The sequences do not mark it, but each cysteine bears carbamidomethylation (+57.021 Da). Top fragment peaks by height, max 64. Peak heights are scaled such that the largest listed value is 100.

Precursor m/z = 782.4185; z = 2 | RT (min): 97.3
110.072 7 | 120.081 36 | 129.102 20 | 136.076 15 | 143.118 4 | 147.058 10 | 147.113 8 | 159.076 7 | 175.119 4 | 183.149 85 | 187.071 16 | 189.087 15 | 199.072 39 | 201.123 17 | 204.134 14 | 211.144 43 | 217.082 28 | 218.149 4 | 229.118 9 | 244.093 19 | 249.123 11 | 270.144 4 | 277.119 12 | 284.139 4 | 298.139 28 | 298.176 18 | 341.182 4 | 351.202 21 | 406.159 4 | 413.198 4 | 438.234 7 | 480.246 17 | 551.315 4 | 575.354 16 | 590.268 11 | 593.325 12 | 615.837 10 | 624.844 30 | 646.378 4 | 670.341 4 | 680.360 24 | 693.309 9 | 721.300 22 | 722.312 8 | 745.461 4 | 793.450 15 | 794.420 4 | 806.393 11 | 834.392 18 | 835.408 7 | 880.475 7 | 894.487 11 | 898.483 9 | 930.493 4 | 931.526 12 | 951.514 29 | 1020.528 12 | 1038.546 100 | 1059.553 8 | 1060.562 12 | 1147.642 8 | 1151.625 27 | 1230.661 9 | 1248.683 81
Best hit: DTVPLSGTLSLEFGK, secure, 99%
Error: +2.1 ppm; Bond coverage: 13 of 14; Neutral mass: 1562.822 Da; Order not shown by the fragments: D1-T2
Peak labels:
110.072 7 ? | 120.081 36 imm(F) | 129.102 20 y1-18 | 136.076 15 ? | 143.118 4 ? | 147.058 10 ? | 147.113 8 y1 | 159.076 7 internal-GT | 175.119 4 ? | 183.149 85 internal-PL-28 | 187.071 16 ? | 189.087 15 a2 | 199.072 39 b2-18 | 201.123 17 internal-TV | 204.134 14 y2 | 211.144 43 internal-PL | 217.082 28 b2 | 218.149 4 ? | 229.118 9 ? | 244.093 19 ? | 249.123 11 internal-EF-28 | 270.144 4 ? | 277.119 12 internal-EF | 284.139 4 ? | 298.139 28 b3-18 | 298.176 18 internal-TVP | 341.182 4 ? | 351.202 21 y3 | 406.159 4 ? | 413.198 4 b4 | 438.234 7 ? | 480.246 17 y4 | 551.315 4 ? | 575.354 16 ? | 590.268 11 ? | 593.325 12 y5 | 615.837 10 y12-18(2+) | 624.844 30 y12(2+) | 646.378 4 ? | 670.341 4 b7 | 680.360 24 y6 | 693.309 9 ? | 721.300 22 ? | 722.312 8 ? | 745.461 4 ? | 793.450 15 y7 | 794.420 4 ? | 806.393 11 ? | 834.392 18 ? | 835.408 7 ? | 880.475 7 ? | 894.487 11 y8 | 898.483 9 ? | 930.493 4 ? | 931.526 12 ? | 951.514 29 y9 | 1020.528 12 y10-18 | 1038.546 100 y10 | 1059.553 8 ? | 1060.562 12 ? | 1147.642 8 ? | 1151.625 27 y11 | 1230.661 9 y12-18 | 1248.683 81 y12
Likely interfering peptide: LDFEEGEVAPLFAK/2 at m/z 782.90, with y2 (218.149), b2 (229.118), y5 (575.354), y7 (745.461), y9 (931.526), y10 (1060.562)

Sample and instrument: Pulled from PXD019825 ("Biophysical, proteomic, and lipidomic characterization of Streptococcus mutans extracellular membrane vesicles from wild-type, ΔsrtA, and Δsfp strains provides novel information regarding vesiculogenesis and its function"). The biological material was derived from Streptococcus mutans serotype C. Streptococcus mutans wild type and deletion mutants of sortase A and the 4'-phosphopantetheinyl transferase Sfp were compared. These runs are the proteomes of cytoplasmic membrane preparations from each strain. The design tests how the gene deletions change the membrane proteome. Experimental condition: material: cytoplasmic membrane; medium: Terleckyj defined medium; genotype: srtA deletion. Digestion enzyme: trypsin. The data come from Q Exactive HF.